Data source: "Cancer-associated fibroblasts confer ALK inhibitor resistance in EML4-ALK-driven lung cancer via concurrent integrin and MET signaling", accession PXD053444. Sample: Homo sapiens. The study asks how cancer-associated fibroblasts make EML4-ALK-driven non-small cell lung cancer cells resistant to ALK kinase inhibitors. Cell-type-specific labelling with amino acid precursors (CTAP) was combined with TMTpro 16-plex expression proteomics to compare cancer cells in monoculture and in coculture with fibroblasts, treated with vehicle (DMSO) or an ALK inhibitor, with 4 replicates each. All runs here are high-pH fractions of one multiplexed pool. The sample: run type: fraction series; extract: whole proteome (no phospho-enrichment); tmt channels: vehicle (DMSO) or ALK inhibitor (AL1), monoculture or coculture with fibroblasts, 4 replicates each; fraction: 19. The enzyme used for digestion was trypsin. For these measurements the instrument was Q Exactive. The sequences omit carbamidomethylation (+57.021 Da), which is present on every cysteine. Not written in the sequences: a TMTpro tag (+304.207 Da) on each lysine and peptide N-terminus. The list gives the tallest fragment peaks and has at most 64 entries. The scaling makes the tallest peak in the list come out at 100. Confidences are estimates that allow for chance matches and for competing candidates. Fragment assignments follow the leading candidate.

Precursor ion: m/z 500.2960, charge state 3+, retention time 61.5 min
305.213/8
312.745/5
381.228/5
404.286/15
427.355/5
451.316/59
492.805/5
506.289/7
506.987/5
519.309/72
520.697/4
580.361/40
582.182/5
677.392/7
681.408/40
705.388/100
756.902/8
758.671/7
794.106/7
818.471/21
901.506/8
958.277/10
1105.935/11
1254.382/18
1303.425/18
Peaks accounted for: 305.213 [whole tag]; 404.286 [b1]; 451.316 [y1]; 519.309 [b2]; 580.361 [y2]; 677.392 [a3]; 681.408 [y3]; 705.388 [b3]; 818.471 [b4]; 901.506 [b5-H2O]
Interpretation: VDWLTEK (prob. 99%)
Modified residues: only the fixed ones | Elemental formula: C57[13C]14H113N11[15N]4O19 | Calculated monoisotopic mass: 1497.8688 Da | Matched intensity: 76% | Backbone bonds with an ion: 6 of 6 | Observed mass: 1497.866 Da | Residues the ladder does not order: none